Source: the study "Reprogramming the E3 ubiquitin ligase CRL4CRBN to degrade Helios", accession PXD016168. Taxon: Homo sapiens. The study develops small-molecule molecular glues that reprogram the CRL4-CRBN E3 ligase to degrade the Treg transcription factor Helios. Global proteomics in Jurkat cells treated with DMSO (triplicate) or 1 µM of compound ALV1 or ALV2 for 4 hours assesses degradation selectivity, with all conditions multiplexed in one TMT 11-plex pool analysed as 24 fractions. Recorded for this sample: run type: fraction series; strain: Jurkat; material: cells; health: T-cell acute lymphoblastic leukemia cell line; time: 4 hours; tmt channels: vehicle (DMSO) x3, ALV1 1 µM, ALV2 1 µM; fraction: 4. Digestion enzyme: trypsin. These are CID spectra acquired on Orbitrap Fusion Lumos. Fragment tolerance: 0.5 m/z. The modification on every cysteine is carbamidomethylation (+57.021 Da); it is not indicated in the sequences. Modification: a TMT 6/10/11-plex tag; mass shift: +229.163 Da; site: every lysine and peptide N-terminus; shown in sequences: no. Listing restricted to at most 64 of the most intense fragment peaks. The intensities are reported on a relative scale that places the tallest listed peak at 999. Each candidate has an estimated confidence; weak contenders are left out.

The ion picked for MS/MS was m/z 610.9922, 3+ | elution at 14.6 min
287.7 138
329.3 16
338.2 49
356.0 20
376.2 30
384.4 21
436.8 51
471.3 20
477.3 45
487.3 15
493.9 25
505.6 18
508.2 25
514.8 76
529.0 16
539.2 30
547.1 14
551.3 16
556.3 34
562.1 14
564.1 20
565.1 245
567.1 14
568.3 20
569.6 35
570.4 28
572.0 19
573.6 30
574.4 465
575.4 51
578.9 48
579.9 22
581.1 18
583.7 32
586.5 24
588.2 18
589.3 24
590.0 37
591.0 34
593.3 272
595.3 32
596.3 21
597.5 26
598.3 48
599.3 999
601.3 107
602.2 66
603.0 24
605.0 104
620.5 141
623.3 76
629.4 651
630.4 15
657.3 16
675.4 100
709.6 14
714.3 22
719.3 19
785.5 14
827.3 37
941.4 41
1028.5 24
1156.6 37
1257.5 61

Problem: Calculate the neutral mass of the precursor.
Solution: M = (m/z − 1.00728) × 3 = 1829.955 Da.

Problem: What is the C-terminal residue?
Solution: K, lysine.

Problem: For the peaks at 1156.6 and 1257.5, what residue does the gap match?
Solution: The interval measures 100.9 and matches threonine (T), residue mass 101.0.

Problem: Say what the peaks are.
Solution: 376.2 -> y1, 477.3 -> y2, 574.4 -> y3, 287.7 -> y3^2, 675.4 -> y4, 338.2 -> y4^2, 601.3 -> b3, 827.3 -> b5, 941.4 -> b6, 471.3 -> b6^2, 1028.5 -> b7, 514.8 -> b7^2, 1156.6 -> b8, 578.9 -> b8^2, 1257.5 -> b9, 629.4 -> b9^2, 556.3 -> y3-H2O, 620.5 -> b9-H2O^2, 605.0 -> parent-H2O^3, 575.4 -> y3 iso1

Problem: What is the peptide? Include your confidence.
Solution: ENQPENSQTPTK
ID confidence: 99%

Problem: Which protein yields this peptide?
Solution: Cell division cycle protein 20 homolog (CDC20, Q12834), residues 98 to 109.

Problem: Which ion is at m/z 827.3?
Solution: The ion b5 accounts for m/z 827.3: the first 5 residues (ENQPE), charge 1+.

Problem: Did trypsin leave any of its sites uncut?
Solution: No missed sites.

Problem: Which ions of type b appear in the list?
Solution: b3, b5, b6, b7, b8 and b9.